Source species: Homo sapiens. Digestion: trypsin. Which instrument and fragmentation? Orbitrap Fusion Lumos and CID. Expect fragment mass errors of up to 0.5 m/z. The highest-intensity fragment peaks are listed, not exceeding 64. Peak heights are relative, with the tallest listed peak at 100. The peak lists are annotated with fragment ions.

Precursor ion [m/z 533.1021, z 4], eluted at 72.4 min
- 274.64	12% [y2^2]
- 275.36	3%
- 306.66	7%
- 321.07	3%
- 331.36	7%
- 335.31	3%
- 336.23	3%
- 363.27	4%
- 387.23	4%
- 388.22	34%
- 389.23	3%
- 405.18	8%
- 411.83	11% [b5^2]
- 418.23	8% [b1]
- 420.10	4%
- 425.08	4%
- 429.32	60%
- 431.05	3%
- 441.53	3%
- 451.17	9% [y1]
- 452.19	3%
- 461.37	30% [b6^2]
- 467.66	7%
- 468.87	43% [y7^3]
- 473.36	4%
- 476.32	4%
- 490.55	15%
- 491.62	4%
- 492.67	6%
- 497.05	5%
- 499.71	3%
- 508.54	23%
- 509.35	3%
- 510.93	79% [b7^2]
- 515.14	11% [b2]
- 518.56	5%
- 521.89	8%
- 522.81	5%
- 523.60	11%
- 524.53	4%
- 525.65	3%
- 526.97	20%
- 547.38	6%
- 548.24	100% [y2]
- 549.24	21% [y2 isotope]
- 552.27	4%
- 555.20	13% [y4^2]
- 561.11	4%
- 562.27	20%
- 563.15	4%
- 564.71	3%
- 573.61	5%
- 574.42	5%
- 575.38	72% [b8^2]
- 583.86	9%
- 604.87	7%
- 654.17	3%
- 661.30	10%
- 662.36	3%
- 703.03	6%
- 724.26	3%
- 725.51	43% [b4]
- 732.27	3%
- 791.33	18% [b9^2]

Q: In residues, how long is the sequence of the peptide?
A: Residue count: 11.

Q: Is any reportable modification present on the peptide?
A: Yes, the peptide has a TMTpro tag on the N-terminus, a TMTpro tag on K9 and a TMTpro tag on K11.

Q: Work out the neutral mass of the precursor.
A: First m/z − 1.00728, then × 4: 2128.379 Da.

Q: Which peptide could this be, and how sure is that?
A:
1. [TMTpro]-LPPLPVVEK[TMTpro]PK[TMTpro] (99%)